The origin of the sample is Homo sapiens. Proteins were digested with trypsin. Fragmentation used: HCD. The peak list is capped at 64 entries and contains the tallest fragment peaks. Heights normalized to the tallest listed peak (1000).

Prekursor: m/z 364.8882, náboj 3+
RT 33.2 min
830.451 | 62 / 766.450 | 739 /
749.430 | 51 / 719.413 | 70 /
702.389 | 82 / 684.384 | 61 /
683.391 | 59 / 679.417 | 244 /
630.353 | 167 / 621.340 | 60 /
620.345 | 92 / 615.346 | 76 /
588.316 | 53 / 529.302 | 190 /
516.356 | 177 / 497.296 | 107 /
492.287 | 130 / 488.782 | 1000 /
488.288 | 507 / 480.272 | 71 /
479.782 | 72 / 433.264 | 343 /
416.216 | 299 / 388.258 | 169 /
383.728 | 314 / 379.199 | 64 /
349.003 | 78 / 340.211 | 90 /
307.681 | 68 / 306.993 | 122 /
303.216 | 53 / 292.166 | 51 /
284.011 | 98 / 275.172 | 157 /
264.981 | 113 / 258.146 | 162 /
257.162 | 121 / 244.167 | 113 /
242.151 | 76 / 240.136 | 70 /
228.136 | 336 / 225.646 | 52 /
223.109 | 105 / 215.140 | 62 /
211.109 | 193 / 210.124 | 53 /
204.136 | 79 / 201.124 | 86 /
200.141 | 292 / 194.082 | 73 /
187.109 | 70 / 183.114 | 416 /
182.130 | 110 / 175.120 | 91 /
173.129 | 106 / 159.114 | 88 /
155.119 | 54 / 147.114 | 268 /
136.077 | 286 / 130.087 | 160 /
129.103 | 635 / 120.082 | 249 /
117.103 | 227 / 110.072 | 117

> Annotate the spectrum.
y1-H2O: 129.103
y1-NH3: 130.087
immonium Y: 136.077
y1: 147.114
a2: 200.141
b2-H2O: 210.124
b2-NH3: 211.109
b2: 228.136
y2-H2O: 257.162
y2-NH3: 258.146
y2: 275.172
y5^2: 340.211
y6^2: 383.728
y7^2: 433.264
int(SYLK): 492.287
y4: 516.356
y5: 679.417
y6-NH3: 749.430
y6: 766.450

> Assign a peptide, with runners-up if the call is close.
NLVSYLKQK (prob. 98%)

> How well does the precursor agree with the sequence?
The error is +8.1 ppm, given a calculated m/z of 364.8852.